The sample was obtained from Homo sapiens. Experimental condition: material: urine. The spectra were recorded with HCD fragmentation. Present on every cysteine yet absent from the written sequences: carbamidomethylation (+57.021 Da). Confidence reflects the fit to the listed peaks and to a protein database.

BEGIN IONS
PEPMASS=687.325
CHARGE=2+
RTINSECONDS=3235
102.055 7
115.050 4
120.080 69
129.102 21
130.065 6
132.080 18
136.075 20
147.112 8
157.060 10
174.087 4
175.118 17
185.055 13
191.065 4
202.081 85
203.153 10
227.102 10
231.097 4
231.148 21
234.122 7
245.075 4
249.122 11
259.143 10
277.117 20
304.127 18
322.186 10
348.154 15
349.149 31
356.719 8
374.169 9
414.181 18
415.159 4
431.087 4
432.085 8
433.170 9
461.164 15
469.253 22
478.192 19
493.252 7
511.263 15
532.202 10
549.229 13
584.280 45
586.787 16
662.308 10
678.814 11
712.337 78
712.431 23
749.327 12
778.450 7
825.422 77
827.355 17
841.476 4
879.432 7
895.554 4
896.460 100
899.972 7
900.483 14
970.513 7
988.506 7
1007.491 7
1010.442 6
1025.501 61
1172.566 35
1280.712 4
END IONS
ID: SNFEALQDFFR
Estimated confidence: 0.99
Modified residues: none; Matched intensity: 69%; Backbone bonds with an ion: 9 of 10; Taxon: Homo sapiens; Measured neutral mass: 1372.635 Da; Order not shown by the fragments: S1-N2
Peaks accounted for:
102.06 imm E
120.08 imm F
174.09 a2
175.12 y1
185.06 b2-NH3
202.08 b2
249.12 int. FE-CO
277.12 int. FE
322.19 y2
348.15 int. FEA
349.15 b3
461.16 b4-NH3
469.25 y3
478.19 b4
532.20 b5-NH3
549.23 b5
584.28 y4
586.79 y9^2
662.31 b6
678.81 precursor-NH3^2
712.34 y5
825.42 y6
879.43 y7-NH3
896.46 y7
1007.49 y8-H2O
1025.50 y8
1172.57 y9